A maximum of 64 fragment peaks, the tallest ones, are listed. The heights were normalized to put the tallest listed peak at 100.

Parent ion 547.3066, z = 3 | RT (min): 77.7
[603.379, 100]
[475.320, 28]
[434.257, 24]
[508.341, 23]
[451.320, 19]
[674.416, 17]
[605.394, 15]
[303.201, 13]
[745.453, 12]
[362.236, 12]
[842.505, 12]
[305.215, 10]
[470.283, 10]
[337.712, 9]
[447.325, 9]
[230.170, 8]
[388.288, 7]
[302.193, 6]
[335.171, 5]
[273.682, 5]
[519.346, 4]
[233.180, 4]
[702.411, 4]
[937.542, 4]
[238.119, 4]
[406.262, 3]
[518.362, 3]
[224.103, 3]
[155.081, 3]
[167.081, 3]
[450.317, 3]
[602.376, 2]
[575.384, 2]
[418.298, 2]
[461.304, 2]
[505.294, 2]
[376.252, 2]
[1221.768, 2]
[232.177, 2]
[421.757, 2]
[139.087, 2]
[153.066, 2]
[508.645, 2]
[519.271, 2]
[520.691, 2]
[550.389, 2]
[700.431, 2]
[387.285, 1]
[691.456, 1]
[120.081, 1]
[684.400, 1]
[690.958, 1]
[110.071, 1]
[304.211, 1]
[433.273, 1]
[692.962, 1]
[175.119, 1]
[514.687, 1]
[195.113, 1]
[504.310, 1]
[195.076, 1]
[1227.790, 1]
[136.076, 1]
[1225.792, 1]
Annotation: 451.320 [y1 +K[+304.2071]] | 508.341 [y2 +G] | 605.394 [y3 +P] | 303.201 [y3²⁺] | 519.271 [y7²⁺] | 362.236 [b1 +[+304.2071]-G] | 475.320 [b2 +L] | 603.379 [b4 +AG] | 700.431 [b5 +P] | 674.416 [y4-H3PO4] | 337.712 [y4-H3PO4²⁺] | 745.453 [y5-H3PO4] | 842.505 [y6-H3PO4] | 421.757 [y6-H3PO4²⁺] | 470.283 [y7-H3PO4²⁺] | 937.542 [b8-H3PO4] | 447.325 [a2] | 518.362 [a3] | 575.384 [a4] | 155.081 [GP internal] | 195.113 [PP internal] | 305.215 [whole tag]
First choice: [+304.2071]-GLAGPPAS[+79.9663]PGK[+304.2071]
Probability correct: 99%
Could also be: none close
Monoisotopic mass: 1638.8992 Da
Precursor error: -0.7 ppm
Bonds covered: 7 of 10
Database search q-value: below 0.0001
Taxon: Homo sapiens
Observed mass: 1638.898 Da

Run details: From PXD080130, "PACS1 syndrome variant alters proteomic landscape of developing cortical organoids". The material is from Homo sapiens. Protease: trypsin. Spectra were recorded on Orbitrap Fusion Lumos using HCD fragmentation.